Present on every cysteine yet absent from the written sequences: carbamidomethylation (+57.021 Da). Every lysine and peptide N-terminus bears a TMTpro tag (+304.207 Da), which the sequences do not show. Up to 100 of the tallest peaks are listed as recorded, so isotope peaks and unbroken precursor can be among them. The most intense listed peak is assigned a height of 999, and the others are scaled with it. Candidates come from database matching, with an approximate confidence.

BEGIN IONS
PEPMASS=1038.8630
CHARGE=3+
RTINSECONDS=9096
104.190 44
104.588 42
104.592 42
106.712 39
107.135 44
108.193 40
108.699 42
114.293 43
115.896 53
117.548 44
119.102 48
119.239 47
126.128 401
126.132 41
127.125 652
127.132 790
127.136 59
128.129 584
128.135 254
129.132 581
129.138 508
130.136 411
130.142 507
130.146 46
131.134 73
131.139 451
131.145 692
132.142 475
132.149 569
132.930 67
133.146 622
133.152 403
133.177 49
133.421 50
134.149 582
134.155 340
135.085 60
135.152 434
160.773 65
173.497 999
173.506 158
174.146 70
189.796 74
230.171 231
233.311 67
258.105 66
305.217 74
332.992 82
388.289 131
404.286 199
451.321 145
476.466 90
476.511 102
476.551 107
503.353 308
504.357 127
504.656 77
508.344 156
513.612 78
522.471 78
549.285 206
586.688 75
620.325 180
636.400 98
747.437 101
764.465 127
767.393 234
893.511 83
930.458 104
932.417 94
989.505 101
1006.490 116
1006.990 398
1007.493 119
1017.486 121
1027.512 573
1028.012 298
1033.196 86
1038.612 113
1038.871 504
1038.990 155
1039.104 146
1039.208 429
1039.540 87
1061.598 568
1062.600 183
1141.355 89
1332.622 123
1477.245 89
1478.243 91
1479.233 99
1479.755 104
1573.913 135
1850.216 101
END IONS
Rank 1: EDAFYSWESSKDPAEQQGK (secure)
Precursor error: -2.9 ppm
Explained intensity: 70%
Protein: Eukaryotic translation initiation factor 4 gamma 1 (Eif4g1, Q6NZJ6)
Taxon: Mus musculus
Annotated peaks:
126.13  reporter
126.13  reporter
127.13  reporter
127.13  reporter
127.14  reporter
128.13  reporter
128.14  reporter
129.13  reporter
129.14  reporter
130.14  reporter
130.14  reporter
130.15  reporter
131.13  reporter
131.14  reporter
131.15  reporter
132.14  reporter
132.15  reporter
133.15  reporter
133.15  reporter
134.15  reporter
134.16  reporter
135.15  reporter
305.22  whole tag
451.32  y1+
508.34  y2+
549.29  b2+
620.33  b3+
636.40  y3+
747.44  y4-NH3+
764.47  y4+
767.39  b4+
893.51  y5+
930.46  b5+
1017.49  b6+
1027.51  b12++
1028.01  b12++ isotope
1033.20  precursor-NH3+++
1038.87  precursor+++
1039.21  precursor+++ isotope
1039.54  precursor+++ 2nd isotope
1061.60  y7+
1062.60  y7+ isotope
1332.62  b8+

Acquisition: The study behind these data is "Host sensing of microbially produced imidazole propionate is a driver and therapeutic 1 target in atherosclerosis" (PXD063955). Sample: Mus musculus. Digestion of the proteins employed trypsin. MS instrument: Orbitrap Fusion | fragmentation: HCD.